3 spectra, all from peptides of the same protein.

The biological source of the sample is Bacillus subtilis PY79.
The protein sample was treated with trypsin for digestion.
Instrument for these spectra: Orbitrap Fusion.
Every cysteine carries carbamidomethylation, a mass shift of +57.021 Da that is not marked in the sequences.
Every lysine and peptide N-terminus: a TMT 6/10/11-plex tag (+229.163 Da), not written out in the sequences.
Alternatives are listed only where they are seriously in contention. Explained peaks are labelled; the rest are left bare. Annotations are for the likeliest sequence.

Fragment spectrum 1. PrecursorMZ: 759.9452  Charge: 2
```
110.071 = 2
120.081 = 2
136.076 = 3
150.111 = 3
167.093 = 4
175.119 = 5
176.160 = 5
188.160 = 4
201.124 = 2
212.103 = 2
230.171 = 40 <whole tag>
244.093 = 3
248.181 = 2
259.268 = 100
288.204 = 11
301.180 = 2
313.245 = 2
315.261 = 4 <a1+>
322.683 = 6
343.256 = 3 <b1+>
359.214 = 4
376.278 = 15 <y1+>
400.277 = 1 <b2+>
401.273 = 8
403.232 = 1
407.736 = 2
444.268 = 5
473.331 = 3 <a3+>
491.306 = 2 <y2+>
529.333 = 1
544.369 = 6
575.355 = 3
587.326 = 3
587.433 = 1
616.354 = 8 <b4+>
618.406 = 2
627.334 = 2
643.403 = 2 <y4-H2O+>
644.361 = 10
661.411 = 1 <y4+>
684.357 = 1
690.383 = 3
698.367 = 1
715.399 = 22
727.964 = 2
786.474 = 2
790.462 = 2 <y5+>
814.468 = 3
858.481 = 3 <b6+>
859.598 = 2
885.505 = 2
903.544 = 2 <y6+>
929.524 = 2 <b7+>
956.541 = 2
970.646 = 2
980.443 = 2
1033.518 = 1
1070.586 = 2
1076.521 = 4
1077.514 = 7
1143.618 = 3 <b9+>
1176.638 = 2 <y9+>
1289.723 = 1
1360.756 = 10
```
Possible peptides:
- IGTDIEAVDK [almost certain, 99%]

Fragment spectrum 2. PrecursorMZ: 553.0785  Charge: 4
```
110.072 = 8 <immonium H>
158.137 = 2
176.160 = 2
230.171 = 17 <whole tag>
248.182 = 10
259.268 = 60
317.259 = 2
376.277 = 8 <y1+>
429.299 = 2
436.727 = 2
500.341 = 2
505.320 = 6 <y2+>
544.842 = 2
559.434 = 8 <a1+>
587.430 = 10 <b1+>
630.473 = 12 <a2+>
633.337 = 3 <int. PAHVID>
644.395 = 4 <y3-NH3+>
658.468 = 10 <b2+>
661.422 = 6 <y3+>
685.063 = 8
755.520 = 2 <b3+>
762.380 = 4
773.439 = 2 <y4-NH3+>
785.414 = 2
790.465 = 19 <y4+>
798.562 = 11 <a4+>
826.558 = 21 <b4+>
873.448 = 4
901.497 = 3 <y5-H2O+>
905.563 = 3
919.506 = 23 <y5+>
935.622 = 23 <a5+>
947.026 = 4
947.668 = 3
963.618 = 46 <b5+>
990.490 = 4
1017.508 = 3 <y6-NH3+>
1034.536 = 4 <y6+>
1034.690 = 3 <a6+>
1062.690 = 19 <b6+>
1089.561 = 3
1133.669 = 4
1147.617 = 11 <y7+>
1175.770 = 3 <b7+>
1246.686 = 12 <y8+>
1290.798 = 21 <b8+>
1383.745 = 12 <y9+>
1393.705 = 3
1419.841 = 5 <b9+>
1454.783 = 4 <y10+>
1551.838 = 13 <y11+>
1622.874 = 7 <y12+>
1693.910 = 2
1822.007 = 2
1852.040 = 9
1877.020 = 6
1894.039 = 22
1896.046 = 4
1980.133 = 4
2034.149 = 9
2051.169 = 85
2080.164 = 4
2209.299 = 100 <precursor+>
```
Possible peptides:
- KAPAHVIDEEREK [almost certain, 99%]

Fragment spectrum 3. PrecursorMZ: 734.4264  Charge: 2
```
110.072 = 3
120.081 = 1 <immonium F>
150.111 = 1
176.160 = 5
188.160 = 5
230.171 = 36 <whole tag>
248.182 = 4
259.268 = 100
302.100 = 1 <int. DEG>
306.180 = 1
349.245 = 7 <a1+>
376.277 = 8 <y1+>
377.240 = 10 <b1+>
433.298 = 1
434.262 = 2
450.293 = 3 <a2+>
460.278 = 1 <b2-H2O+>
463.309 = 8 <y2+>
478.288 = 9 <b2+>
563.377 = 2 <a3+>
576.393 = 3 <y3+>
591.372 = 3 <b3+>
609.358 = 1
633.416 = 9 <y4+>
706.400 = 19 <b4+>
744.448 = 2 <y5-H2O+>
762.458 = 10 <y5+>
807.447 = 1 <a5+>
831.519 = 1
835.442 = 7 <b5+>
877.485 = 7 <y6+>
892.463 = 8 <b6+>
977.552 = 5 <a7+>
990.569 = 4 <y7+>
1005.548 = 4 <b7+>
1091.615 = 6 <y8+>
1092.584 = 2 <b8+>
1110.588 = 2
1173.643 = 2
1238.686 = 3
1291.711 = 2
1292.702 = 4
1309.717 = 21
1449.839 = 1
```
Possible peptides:
- FTLDEGLSK [almost certain, 99%]

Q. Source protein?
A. Valine--tRNA ligase (valS, Q05873).

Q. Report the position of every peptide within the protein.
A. FTLDEGLSK (149-157), IGTDIEAVDK (785-794), KAPAHVIDEEREK (848-860).

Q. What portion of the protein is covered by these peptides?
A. Residue count: 32 covered of 880 total (4%).